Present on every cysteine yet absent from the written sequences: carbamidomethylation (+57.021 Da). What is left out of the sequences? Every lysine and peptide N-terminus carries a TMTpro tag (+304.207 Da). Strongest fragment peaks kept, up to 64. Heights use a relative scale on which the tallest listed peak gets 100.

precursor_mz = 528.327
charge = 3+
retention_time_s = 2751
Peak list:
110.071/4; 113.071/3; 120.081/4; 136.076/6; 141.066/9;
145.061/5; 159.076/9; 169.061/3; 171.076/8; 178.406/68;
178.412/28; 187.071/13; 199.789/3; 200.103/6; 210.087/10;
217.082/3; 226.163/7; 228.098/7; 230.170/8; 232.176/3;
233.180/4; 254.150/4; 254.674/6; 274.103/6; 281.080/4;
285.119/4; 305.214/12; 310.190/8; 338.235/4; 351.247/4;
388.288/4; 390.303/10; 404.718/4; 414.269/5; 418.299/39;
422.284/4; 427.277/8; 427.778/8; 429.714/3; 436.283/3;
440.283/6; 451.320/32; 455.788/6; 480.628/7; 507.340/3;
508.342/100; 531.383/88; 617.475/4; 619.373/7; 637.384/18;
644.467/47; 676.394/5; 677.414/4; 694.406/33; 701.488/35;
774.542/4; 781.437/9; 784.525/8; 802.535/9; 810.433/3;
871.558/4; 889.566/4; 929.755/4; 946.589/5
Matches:
#1 LLLGTSGEGK, probability 99%
Chemical formula: C58[13C]14H125N13[15N]4O21
Explained intensity: 67%
Cleavages seen: 9 of 9
From protein: Malignant fibrous histiocytoma-amplified sequence 1 (MFHAS1, Q9Y4C4)
Position in protein: 752-761
Species: Homo sapiens
Precursor neutral mass: 1581.959 Da
Residues whose order the peaks leave open: none
Peaks accounted for: {"y2": 508.34, "b2": 531.38, "b3": 644.47, "b1": 418.30, "b4": 701.49, "y4": 694.41, "y1": 451.32, "y3": 637.38, "GE internal": 187.07, "tag ion": 305.21, "a1": 390.30, "b5": 802.54, "GT internal": 159.08, "GT-H2O internal": 141.07, "y5": 781.44, "b5-H2O": 784.53, "y3-H2O++": 310.19, "y3-H2O": 619.37, "y1++": 226.16, "SGE internal": 274.10, "y2++": 254.67, "y4-H2O": 676.39, "SG internal": 145.06, "b7": 946.59, "a5": 774.54, "b6-H2O": 871.56, "b6": 889.57, "GE-H2O internal": 169.06}

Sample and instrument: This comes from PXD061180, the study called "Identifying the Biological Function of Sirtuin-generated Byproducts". Sample: Homo sapiens. The sample: strain: HCT116; material: cell lysate; extract: soluble fraction after 48-58 °C heat gradient; multiplexed treatments: water control, O-acetyl-ADP-ribose, ADP-ribose, nicotinamide, NAD, AMP (1 mM each). Proteolysis: trypsin. Instrument: Orbitrap Fusion Lumos (fragmentation by HCD).